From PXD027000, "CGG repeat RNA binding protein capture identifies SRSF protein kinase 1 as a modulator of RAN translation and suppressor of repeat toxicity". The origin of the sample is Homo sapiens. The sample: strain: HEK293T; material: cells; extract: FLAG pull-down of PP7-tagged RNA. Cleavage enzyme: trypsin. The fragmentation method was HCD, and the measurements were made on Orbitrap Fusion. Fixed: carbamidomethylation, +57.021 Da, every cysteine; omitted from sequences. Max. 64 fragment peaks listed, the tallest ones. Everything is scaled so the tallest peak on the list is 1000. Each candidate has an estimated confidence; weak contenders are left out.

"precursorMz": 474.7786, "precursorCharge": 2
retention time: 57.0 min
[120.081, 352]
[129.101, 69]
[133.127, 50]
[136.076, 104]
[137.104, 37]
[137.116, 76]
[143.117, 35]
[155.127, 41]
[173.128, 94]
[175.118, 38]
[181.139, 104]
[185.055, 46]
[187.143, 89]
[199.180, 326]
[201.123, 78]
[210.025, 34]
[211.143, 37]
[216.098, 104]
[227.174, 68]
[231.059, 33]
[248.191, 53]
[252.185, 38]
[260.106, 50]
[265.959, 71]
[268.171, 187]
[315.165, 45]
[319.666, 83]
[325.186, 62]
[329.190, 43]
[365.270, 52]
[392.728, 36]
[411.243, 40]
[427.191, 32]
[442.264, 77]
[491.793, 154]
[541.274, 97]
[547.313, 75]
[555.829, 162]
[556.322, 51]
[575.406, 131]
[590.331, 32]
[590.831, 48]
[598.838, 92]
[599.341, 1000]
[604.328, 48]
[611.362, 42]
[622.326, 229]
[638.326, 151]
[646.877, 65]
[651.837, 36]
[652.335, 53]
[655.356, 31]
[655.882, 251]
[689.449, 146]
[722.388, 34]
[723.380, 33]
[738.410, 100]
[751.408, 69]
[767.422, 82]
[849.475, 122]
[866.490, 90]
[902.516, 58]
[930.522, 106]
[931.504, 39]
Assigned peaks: 133.127 y1-H2O, 252.185 y2, 260.106 b2, 365.270 y3, 575.406 y5, 689.449 y6, 849.475 y7
Leading candidate: VCNPIITK(+4)
Confidence: favoured
Precursor neutral mass: 947.543 Da